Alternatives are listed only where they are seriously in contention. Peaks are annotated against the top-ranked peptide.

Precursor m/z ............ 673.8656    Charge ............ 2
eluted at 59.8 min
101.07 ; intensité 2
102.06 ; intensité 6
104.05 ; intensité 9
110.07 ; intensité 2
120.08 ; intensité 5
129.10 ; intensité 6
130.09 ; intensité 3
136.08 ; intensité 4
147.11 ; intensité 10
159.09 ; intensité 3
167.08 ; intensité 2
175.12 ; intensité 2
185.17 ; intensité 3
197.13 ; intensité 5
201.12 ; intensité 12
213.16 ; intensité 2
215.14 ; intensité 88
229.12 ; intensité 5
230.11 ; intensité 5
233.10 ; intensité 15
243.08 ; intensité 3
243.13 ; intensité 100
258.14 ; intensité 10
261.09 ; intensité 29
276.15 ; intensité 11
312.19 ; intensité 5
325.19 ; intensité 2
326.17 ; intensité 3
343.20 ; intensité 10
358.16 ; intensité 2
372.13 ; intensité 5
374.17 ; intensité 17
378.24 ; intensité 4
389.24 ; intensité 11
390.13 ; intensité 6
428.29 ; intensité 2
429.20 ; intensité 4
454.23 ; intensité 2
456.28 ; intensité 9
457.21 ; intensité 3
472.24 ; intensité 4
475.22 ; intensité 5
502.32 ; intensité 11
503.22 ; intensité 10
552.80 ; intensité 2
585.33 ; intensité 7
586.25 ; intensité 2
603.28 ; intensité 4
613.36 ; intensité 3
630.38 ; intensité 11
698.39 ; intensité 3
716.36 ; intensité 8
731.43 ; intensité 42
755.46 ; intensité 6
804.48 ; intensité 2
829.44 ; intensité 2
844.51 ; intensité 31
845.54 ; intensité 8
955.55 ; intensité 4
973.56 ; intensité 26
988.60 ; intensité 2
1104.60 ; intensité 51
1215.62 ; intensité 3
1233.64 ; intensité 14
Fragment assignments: 147.11 = y1; 276.15 = y2; 389.24 = y3; 502.32 = y4; 630.38 = y5; 731.43 = y6; 844.51 = y7; 973.56 = y8; 1104.60 = y9; 552.80 = y9++; 1233.64 = y10; 243.13 = b2; 374.17 = b3; 503.22 = b4; 129.10 = y1-H2O; 130.09 = y1-NH3; 258.14 = y2-H2O; 613.36 = y5-NH3; 955.55 = y8-H2O; 1215.62 = y10-H2O; 215.14 = a2; 475.22 = a4; 230.11 = int TQ; 233.10 = int EM-CO; 243.08 = int EM-H2O; 261.09 = int EM; 325.19 = int ITQ-H2O; 343.20 = int ITQ; 390.13 = int EME; 456.28 = int ITQL; 472.24 = int EITQ; 101.07 = immonium Q; 102.06 = immonium E; 104.05 = immonium M
Candidate peptides:
1) IEMEITQLIEK (very strong, 99%)
Modified residues: none
Error: +0.3 ppm
Intensity explained: 82%
Organism: Psylliodes chrysocephalus

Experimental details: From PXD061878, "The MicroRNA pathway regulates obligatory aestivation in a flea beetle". organism=Psylliodes chrysocephalus. Conditions of this sample: material: whole body, adult females (pool of 4). For digestion, trypsin was used. Instrument and fragmentation method: Q Exactive, HCD.